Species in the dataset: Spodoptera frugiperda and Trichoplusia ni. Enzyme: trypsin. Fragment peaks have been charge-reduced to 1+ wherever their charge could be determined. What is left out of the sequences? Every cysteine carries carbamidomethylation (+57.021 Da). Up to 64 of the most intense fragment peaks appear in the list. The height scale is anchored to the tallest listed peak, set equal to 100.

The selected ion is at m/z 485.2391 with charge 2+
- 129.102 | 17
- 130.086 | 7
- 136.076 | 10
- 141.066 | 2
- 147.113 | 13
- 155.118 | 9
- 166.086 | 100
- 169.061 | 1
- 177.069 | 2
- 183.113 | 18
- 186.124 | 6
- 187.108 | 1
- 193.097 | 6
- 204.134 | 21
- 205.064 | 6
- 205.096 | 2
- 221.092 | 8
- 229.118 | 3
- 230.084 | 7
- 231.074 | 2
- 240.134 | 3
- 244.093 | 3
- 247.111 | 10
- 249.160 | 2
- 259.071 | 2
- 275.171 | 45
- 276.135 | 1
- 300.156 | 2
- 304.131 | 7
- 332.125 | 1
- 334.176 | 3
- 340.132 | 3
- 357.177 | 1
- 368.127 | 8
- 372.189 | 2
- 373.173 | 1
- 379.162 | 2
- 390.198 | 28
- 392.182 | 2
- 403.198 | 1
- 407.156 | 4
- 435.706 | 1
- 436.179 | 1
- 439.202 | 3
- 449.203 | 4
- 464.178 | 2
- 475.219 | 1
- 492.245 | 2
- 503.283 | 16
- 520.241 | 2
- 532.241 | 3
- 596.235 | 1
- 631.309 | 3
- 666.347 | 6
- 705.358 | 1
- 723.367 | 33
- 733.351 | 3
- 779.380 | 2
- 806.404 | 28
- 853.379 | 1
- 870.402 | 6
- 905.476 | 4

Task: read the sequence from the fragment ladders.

The precursor sits at m/z 485.2391 with charge 2+, so the neutral mass is 968.464 Da.

y series, C-terminal end first, starting from the mass of water plus a proton (19.018):
y1 147.113: +128.095 = K
y2 204.134: +57.021 = G
y3 275.171: +71.037 = A
y4 390.198: +115.027 = D
y5 503.283: +113.085 = L/I
y6 666.347: +163.064 = Y
y7 723.367: +57.020 = G
y8 870.402: +147.035 = M(+15.99)
Gap from the last y ion to MH+: 99.07 = V

b series, N-terminal end first, starting from the mass of a proton (1.007):
b2 247.111: +246.104 = a gap that may be M(+15.99) + V (this step gives no order)
b3 304.131: +57.020 = G

Sequence matched: VM[Oxidation]GYIDAGK (theoretical mass 968.464 Da). Telling L from I takes more than these masses.

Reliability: 0.99
Explained peaks: 147.113 = y_1, 204.134 = y_2, 275.171 = y_3, 390.198 = y_4, 503.283 = y_5, 666.347 = y_6, 723.367 = y_7, 870.402 = y_8, 435.706 = y_8^2+, 247.111 = b_2, 304.131 = b_3, 129.102 = y_1-18, 130.086 = y_1-17, 186.124 = y_2-18, 187.108 = y_2-17, 372.189 = y_4-18, 373.173 = y_4-17, 705.358 = y_7-18, 806.404 = y_8-64, 853.379 = y_8-17, 183.113 = b_2-64, 240.134 = b_3-64, 403.198 = b_4-64, 631.309 = b_6-64, 276.135 = a_3, 177.069 = internal-M[Oxidation]G-28, 193.097 = internal-GY-28, 205.064 = internal-M[Oxidation]G, 221.092 = internal-GY, 229.118 = internal-ID, 244.093 = internal-DAG, 300.156 = internal-IDA, 334.176 = internal-GYI, 357.177 = internal-IDAG, 368.127 = internal-M[Oxidation]GY, 392.182 = internal-YID, 449.203 = internal-GYID, 136.076 = immonium Y